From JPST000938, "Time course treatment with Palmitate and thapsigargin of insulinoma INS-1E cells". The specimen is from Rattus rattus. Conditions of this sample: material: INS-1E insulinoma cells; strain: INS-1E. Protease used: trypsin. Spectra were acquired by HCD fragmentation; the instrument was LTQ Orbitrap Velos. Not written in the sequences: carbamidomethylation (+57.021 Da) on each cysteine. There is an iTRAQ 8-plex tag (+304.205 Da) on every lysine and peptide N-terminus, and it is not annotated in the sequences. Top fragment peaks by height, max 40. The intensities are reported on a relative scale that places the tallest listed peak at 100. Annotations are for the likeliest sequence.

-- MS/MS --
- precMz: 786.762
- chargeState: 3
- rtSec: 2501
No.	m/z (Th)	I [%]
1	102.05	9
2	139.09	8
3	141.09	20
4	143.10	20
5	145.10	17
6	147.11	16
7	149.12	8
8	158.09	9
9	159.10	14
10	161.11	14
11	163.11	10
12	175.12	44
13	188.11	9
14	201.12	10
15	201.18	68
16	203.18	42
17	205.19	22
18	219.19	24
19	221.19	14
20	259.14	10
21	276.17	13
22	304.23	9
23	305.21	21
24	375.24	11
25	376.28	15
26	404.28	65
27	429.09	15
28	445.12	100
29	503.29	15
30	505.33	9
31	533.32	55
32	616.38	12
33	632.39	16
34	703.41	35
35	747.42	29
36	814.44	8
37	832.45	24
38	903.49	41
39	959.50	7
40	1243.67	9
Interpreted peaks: {"175.12": "y1 +R", "276.17": "y2 +T", "375.24": "y3 +V", "503.29": "y4 +Q", "616.38": "y5 +L", "703.41": "y6 +S", "832.45": "y7 +E", "903.49": "y8 +A", "404.28": "b1 +V", "533.32": "b2 +E", "632.39": "b3 +V", "747.42": "b4 +D", "158.09": "y1-NH3", "259.14": "y2-NH3", "814.44": "y7-H2O", "959.50": "b6-CH4SO", "376.28": "a1", "505.33": "a2", "201.12": "SL internal", "102.05": "imm. E", "305.21": "tag ion"}
Sequences that fit: {"VEVDM[Oxidation]EKAESLQVTR": "high"}
PTMs: oxidation on M5 | Monoisotopic mass: 2357.2722 Da | Matched intensity: 51% | Bonds covered: 12 of 14 | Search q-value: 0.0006 | Order not fixed by the main ion series: M5-K7